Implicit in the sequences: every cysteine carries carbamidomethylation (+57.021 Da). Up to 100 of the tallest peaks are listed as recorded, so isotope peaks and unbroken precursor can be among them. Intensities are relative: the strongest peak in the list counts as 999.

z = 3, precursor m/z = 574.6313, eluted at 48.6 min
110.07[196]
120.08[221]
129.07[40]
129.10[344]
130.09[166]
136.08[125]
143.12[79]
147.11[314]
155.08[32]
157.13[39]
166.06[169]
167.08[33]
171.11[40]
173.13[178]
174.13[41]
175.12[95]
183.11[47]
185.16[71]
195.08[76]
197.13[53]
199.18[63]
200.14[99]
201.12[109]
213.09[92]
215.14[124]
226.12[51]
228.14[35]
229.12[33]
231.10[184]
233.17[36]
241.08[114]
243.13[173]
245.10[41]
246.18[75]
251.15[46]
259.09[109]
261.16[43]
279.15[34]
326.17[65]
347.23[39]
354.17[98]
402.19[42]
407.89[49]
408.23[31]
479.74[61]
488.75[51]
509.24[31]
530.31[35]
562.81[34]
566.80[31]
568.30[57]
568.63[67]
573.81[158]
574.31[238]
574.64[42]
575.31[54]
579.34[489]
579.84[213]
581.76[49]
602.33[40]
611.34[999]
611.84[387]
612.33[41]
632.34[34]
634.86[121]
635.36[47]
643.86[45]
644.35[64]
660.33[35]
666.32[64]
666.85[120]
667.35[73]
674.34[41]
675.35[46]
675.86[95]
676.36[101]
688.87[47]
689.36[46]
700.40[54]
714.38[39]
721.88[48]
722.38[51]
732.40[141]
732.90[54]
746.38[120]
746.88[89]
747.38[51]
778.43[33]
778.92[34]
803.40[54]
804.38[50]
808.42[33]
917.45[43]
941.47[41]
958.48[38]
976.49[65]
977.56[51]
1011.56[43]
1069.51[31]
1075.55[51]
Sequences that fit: {"EELEPM(ox)VFREVTVK": 0.99}
Elemental formula: C76H124N18O25S | Theoretical neutral mass: 1720.8706 Da | Error: +0.9 ppm | Protein: Prolyl endopeptidase (Prep, Q9QUR6) | Organism: Mus musculus | Measured neutral mass: 1720.872 Da
Annotated peaks:
y10++: 611.34
y10-CH4SO++: 579.34
y10++ 13C: 611.84
y1-H2O+: 129.10
y1+: 147.11
F immonium: 120.08
y10-CH4SO++ 13C: 579.84
a2+: 231.10
y1-NH3+: 130.09
y12++: 732.40
y4-NH3++: 215.14
y11-H2O++: 666.85
b2-H2O+: 241.08
b2+: 259.09
b3-H2O+: 354.17
y11++: 675.86
y2+: 246.18
y11-H2O++ 13C: 667.35
y12-CH4SO++: 700.40
y12++ 13C: 732.90
y11-CH4SO++: 643.86
y10++ 13C2: 612.33
y10-H2O++: 602.33
y3+: 347.23
y9++: 562.81

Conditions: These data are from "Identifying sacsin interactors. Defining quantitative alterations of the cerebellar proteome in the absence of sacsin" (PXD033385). Organisms in this study: Homo sapiens and Mus musculus. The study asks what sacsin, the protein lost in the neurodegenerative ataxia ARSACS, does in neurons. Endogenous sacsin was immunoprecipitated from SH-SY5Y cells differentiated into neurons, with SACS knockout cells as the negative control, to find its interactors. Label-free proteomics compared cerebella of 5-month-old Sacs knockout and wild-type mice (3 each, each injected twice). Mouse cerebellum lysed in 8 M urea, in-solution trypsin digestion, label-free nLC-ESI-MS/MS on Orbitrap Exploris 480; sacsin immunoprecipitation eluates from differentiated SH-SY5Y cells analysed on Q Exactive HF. Sample conditions: strain: C57BL/6; material: cerebellum; genotype: Sacs knockout; extract: whole tissue lysate (8 M urea); method: Orbitrap Exploris 480. The proteins had been digested by trypsin. The method of fragmentation was HCD.